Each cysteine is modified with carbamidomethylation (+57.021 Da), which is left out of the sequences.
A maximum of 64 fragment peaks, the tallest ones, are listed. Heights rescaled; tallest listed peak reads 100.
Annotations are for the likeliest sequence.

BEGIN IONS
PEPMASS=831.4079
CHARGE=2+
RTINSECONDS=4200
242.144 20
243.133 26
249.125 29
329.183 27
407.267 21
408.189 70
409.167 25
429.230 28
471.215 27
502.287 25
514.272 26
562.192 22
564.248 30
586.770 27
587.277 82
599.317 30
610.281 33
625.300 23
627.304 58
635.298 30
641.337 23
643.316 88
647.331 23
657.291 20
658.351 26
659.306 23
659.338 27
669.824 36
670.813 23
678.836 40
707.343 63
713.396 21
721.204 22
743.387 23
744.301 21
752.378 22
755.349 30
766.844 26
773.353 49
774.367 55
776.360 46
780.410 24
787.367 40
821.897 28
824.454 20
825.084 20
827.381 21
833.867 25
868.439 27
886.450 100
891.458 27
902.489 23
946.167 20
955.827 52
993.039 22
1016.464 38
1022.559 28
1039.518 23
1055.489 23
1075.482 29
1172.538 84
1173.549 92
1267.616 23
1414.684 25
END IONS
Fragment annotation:
* 886.45 = b8
* 1173.55 = b11 M+1
* 1172.54 = b11
* 587.28 = y6-18
* 773.35 = b7
* 776.36 = y8
* 755.35 = b7-18
* 249.13 = y2
* 429.23 = b4
* 868.44 = b8-18
* 658.35 = b6
* 1267.62 = b12-18
* 1039.52 = b10-18
Suggested sequence: VIESTQDLGNDLAGVM, 0.90
Molecular formula: C69H116N18O27S
Monoisotopic mass: 1660.7978 Da
Backbone bonds with an ion: 6 of 15
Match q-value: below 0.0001
Measured neutral mass: 1660.801 Da

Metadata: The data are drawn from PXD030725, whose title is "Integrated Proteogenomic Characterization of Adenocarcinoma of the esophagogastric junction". Species: Homo sapiens. Recorded for this sample: material: esophagogastric junction tissue. The proteins were cleaved with trypsin. Acquired on autoflex.